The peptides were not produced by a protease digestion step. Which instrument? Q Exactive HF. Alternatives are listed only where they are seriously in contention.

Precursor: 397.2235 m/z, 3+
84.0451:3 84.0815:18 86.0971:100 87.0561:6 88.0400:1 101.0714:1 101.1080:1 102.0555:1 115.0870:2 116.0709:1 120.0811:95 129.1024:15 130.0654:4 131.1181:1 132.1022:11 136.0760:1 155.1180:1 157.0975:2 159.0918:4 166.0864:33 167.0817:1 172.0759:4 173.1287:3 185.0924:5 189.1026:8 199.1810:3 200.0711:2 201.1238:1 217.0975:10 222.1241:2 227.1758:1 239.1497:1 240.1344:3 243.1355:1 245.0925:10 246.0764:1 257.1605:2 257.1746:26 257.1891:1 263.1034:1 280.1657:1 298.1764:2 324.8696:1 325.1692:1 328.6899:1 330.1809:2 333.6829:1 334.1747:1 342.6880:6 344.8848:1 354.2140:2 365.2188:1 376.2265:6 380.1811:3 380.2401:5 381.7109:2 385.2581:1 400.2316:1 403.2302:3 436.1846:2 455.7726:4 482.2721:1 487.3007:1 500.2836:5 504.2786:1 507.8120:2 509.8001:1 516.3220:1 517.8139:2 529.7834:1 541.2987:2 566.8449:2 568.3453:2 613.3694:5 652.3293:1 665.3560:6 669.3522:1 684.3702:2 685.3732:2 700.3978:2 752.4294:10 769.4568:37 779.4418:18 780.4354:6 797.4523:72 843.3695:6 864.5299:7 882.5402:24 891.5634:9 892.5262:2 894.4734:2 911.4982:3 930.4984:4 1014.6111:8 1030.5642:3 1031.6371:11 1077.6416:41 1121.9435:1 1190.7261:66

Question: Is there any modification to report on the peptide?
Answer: Nope.

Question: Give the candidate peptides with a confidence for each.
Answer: KQKDPSLLNF
Certainty: 99%
Competing matches: none found

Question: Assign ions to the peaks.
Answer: 84.0451 = imm Q-NH3 | 84.0815 = imm K-NH3 | 86.0971 = imm L/I | 87.0561 = imm N | 88.0400 = imm D | 101.0714 = imm Q | 101.1080 = a1+ | 120.0811 = b2-H2O++ | 157.0975 = internal PS-CO | 166.0864 = y1+ | 167.0817 = internal PS-H2O | 173.1287 = internal SL-CO | 185.0924 = internal PS | 199.1810 = internal LL-CO | 201.1238 = internal SL | 227.1758 = internal LL | 239.1497 = b2-H2O+ | 240.1344 = b2-NH3+ | 257.1605 = b2+ | 263.1034 = y2-NH3+ | 280.1657 = internal PSL-H2O | 298.1764 = internal PSL | 333.6829 = b6-H2O++ | 334.1747 = b6-NH3++ | 342.6880 = b6++ | 385.2581 = b3+ | 455.7726 = b8++ | 482.2721 = b4-H2O+ | 500.2836 = b4+ | 504.2786 = b9-NH3++ | 684.3702 = b6+ | 769.4568 = a7+ | 779.4418 = b7-H2O+ | 797.4523 = b7+ | 892.5262 = b8-H2O+

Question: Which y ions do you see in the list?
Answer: y1.